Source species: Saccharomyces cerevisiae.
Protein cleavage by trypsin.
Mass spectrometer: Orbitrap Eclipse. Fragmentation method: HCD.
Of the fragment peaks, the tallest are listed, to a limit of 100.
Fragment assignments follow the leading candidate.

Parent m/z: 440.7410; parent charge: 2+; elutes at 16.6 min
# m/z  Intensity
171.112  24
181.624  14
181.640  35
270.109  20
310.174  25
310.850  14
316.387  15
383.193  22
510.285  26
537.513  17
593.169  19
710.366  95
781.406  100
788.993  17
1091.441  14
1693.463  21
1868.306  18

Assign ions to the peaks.
310.17 -> y2; 510.29 -> y4; 710.37 -> y6; 781.41 -> y7; 171.11 -> b2

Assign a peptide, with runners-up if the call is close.
VAAESLYK
Assignment confidence: 99%

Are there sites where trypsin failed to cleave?
No missed cleavages.

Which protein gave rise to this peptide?
E3 ubiquitin-protein ligase RSP5 (RSP5, P39940), residues 10 to 17.

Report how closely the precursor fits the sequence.
Theory gives m/z 440.7424; the error is then -3.1 ppm.

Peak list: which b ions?
b2.